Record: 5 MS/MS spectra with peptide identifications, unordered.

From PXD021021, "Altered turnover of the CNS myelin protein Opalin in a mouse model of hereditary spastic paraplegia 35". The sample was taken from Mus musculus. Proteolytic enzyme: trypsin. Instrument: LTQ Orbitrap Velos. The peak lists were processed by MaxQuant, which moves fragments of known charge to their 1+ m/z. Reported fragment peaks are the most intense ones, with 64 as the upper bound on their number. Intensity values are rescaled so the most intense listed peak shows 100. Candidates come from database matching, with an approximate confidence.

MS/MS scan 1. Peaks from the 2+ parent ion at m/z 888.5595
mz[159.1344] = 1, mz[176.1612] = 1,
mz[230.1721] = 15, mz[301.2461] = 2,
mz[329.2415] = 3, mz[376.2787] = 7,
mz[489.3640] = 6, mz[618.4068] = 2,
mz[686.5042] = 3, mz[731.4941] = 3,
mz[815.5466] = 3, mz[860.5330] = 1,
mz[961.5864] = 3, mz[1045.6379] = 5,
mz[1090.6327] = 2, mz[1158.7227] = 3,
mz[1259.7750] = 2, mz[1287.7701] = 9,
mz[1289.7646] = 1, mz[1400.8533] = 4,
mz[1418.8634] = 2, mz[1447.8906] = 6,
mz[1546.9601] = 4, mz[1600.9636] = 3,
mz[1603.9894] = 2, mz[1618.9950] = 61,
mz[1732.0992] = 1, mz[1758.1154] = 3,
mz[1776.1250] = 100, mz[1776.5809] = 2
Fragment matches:
  376.2787 y1+
  489.3640 y2+
  618.4068 y3+
  731.4941 y4+
  860.5330 y5+
  961.5864 y6+
  1090.6327 y7+
  1447.8906 y8+
  329.2415 b1+
  686.5042 b2+
  815.5466 b3+
  1045.6379 b5+
  1158.7227 b6+
  1287.7701 b7+
  1400.8533 b8+
  301.2461 a1+
  1259.7750 a7+
  1776.1250 prec+
  230.1721 tag ion
Suggested sequence: [TMT6plex]-VK[TMT6plex]ETELELK[TMT6plex]
Confidence: 0.99
Other candidates: none in contention
Error: +1.8 ppm; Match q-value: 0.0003

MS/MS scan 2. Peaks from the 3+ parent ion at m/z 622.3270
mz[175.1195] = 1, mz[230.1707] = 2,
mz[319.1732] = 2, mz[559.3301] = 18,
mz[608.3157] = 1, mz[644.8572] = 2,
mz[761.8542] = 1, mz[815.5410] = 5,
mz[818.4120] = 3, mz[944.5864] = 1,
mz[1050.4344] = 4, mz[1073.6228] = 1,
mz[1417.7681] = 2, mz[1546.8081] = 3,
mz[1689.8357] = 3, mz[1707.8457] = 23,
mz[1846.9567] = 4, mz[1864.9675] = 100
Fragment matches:
  175.1195 y1+
  319.1732 y3+
  1050.4344 y9+
  761.8542 y11++
  815.5410 b3+
  944.5864 b4+
  1073.6228 b5+
  644.8572 b7++
  1417.7681 b8+
  1546.8081 b9+
  1864.9675 prec+
  230.1707 tag ion
Suggested sequence: [TMT6plex]-LK[TMT6plex]DEETNEESGR
Confidence: 0.90
Other candidates: none in contention
Error: +0.6 ppm; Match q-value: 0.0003

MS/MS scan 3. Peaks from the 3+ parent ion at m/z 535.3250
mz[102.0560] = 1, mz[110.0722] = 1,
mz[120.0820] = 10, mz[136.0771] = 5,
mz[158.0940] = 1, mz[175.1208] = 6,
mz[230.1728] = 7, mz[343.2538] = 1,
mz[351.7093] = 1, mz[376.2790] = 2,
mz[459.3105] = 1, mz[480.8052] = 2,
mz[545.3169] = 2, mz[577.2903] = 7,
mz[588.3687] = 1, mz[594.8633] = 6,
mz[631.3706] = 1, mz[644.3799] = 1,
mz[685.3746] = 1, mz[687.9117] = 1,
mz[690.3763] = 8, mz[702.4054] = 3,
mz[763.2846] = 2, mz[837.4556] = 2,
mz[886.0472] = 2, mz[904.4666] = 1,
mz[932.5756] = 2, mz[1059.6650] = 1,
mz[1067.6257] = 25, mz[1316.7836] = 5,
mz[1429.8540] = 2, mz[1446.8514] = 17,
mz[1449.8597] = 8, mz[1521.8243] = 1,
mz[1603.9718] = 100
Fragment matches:
  175.1208 y1+
  545.3169 y4+
  644.3799 y5+
  904.4666 y7+
  631.3706 y8++
  343.2538 b1+
  480.8052 b4++
  1059.6650 b5+
  594.8633 b6++
  1316.7836 b7+
  1429.8540 b8+
  158.0940 y1-NH3+
  1603.9718 prec+
  102.0560 Imm-E
  230.1728 tag ion
Suggested sequence: [TMT6plex]-LK[TMT6plex]MEVEQLR
Confidence: 0.90
Other candidates: none in contention
Error: -0.1 ppm; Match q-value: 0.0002

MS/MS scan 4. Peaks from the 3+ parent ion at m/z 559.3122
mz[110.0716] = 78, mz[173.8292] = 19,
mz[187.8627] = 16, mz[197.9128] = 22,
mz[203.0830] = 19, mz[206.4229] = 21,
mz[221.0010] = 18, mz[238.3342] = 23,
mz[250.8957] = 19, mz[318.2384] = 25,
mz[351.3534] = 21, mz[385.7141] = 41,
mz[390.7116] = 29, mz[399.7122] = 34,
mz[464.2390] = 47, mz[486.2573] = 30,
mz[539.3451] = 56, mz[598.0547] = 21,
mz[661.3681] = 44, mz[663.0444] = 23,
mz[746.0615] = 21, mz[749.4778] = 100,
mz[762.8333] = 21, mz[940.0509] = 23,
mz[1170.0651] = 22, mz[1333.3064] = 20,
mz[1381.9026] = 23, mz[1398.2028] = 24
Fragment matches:
  539.3451 y2+
  749.4778 y4+
  399.7122 b5++
  464.2390 b6++
  390.7116 b5-H2O++
  110.0716 Imm-H
Suggested sequence: [TMT6plex]-GVTC[Propionamide]HEPLYK[TMT6plex]
Confidence: 0.85
Other candidates: none in contention
Error: -1.3 ppm; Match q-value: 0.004

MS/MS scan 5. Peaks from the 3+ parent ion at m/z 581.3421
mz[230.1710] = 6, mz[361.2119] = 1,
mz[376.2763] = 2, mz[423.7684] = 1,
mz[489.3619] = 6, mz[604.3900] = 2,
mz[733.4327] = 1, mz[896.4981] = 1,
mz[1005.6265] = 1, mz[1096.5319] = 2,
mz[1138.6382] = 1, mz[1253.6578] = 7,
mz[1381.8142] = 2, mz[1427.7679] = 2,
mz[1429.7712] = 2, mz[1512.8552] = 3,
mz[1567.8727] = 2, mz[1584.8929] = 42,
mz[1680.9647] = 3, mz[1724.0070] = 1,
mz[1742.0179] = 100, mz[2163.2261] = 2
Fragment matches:
  376.2763 y1+
  489.3619 y2+
  604.3900 y3+
  733.4327 y4+
  896.4981 y5+
  1381.8142 y7+
  361.2119 b1+
  423.7684 b3++
  1138.6382 b5+
  1253.6578 b6+
  1742.0179 prec+
  230.1710 tag ion
Suggested sequence: [TMT6plex]-MQK[TMT6plex]YEDIK[TMT6plex]
Confidence: 0.90
Other candidates: none in contention
Error: -0.5 ppm; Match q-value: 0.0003